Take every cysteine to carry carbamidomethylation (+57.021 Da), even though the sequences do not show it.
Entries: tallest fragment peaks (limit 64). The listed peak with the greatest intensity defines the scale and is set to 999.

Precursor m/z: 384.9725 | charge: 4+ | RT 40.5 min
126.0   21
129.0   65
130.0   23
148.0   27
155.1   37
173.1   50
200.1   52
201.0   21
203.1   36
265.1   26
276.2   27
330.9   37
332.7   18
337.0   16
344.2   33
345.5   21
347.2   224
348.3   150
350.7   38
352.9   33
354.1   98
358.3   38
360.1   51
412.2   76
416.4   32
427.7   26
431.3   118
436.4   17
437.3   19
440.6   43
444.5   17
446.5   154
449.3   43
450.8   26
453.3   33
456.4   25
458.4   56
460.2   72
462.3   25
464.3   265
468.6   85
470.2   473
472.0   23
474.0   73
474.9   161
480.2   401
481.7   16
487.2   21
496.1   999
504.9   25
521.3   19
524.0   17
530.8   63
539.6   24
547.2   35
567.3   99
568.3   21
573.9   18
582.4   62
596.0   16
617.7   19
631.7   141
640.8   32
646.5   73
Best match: VARTMRFKSLAKE - secure
Error: +0.2 ppm
Share of listed intensity explained: 43%
Cleavages seen: 6 of 12
Source protein: Large ribosomal subunit protein uL11A (rpl1201, P0CT83)
Location: 112-124
Order not fixed by the main ion series: A2-K8
Fragment assignments: 496.1 [b8(2+)] | 480.2 [y12(3+)] | 464.3 [b12(3+)] | 347.2 [y3] | 631.7 [b11(2+)] | 460.2 [y4] | 547.2 [y5] | 276.2 [y2] | 148.0 [y1]

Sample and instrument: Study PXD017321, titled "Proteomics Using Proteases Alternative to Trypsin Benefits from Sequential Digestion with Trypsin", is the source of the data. The biological source of the sample is Schizosaccharomyces pombe OY26. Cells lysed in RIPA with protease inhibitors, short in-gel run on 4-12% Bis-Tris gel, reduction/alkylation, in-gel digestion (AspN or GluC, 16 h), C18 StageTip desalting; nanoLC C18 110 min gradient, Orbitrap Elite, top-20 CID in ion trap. Experimental condition: strain: oy26; material: whole cell lysate; extract: in-gel digest with GluC. The digestion used Glu-C. Precursors were fragmented using CID; instrument: LTQ Orbitrap Elite. MS2 resolution: low (0.5 m/z tolerance).